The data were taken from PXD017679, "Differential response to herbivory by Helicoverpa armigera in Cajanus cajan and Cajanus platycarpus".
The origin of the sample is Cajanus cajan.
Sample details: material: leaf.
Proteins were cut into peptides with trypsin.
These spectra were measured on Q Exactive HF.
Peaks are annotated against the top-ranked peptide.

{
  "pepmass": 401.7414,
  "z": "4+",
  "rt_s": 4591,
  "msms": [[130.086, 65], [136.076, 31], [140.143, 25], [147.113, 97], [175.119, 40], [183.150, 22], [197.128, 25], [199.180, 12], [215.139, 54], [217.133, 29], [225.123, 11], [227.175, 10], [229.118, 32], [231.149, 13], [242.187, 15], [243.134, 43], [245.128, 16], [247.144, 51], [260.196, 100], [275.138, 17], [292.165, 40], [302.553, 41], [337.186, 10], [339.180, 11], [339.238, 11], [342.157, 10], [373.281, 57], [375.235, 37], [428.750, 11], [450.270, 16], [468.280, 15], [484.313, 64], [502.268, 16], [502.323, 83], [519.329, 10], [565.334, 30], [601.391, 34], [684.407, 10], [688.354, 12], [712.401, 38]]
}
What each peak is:
- 260.196: y(2)
- 147.113: y(1)
- 502.323: y(4)
- 130.086: y(1)-NH3
- 484.313: y(4)-H2O
- 373.281: y(3)
- 215.139: internal EL-CO
- 247.144: internal FV
- 243.134: internal EL
- 292.165: b(2)
- 712.401: internal PLKEPF
- 601.391: y(5)
- 229.118: internal VE
- 136.076: imm. Y
- 565.334: internal PLKEP
- 217.133: internal PF-CO
- 275.138: b(2)-NH3
- 245.128: internal PF
- 502.268: internal KEPF
- 242.187: y(2)-H2O
- 468.280: internal PLKE
- 199.180: internal LL-CO
- 428.750: b(7)++
- 225.123: internal EL-H2O
- 339.238: internal PLK
- 227.175: internal LL
Interpretation: KYPLKEPFVELLK
ID confidence: 0.99
Next best: none in contention
Modifications: none
Calculated monoisotopic mass: 1602.9385 Da
Precursor error: -1.3 ppm
Intensity explained: 78%
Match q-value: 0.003
From protein: Peptidase M16C associated domain-containing protein (KK1_033364, A0A151RRD0)
Protein's organism: Cajanus cajan
Order not shown by the fragments: K1-Y2, P3-P7